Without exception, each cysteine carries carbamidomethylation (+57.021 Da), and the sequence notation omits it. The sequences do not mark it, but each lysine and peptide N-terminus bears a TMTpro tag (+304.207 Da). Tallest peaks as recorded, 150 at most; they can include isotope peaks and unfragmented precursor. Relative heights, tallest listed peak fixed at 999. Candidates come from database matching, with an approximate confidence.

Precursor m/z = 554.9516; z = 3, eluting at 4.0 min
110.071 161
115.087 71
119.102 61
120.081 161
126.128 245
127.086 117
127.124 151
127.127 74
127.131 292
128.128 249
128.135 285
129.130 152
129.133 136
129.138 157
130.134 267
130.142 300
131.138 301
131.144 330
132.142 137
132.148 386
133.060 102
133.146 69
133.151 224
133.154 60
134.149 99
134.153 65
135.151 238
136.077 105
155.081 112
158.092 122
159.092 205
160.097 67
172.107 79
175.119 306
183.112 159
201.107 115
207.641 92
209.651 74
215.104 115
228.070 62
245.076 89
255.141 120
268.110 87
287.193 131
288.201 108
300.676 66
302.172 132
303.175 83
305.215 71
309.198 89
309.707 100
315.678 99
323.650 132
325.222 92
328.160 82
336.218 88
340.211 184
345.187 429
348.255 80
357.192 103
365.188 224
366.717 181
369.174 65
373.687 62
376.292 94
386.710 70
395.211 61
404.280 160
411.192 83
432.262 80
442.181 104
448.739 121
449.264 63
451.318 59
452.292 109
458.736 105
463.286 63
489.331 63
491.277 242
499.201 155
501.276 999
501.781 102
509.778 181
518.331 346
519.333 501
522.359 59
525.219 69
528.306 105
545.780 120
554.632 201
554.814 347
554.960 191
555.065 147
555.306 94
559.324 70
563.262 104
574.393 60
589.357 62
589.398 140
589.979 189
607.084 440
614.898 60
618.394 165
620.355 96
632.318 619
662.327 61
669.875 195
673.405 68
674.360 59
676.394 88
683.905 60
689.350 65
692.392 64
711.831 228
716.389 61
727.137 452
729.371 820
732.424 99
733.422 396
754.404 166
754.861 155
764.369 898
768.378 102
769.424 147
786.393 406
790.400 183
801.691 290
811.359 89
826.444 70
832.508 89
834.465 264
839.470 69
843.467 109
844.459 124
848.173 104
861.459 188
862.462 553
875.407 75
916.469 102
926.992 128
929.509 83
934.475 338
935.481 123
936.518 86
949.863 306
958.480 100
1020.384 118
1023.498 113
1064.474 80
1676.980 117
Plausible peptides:
1) GETGDLGPMGVP(+15.99)GR	98%
Modified residues: oxidation on P12; Explained intensity: 40%; Cleavages seen: 8 of 13; Taxon: Homo sapiens; Precursor neutral mass: 1661.833 Da; Residues whose order the peaks leave open: G1-E2, T3-D5, G10-V11, P12-G13
Annotated peaks: 175.119: y1, 345.187: y3, 501.276: y5, 632.318: y6, 729.371: y7, 365.188: y7(2+), 786.393: y8, 491.277: b2, 764.369: b5, 934.475: b7, 158.092: y1-NH3, 328.160: y3-NH3, 916.469: b7-H2O, 463.286: a2, 305.215: tag ion, 126.128: tag reporter, 127.124: tag reporter, 127.127: tag reporter, 127.131: tag reporter, 128.128: tag reporter, 128.135: tag reporter, 129.130: tag reporter, 129.133: tag reporter, 129.138: tag reporter, 130.134: tag reporter, 130.142: tag reporter, 131.138: tag reporter, 131.144: tag reporter, 132.142: tag reporter, 132.148: tag reporter, 133.146: tag reporter, 133.151: tag reporter, 133.154: tag reporter, 134.149: tag reporter, 134.153: tag reporter, 135.151: tag reporter, 935.481: b7 13C

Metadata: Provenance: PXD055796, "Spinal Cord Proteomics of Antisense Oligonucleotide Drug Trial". Source species: Homo sapiens. Digestion: trypsin. Mass spectrometer Orbitrap Astral, fragmentation HCD.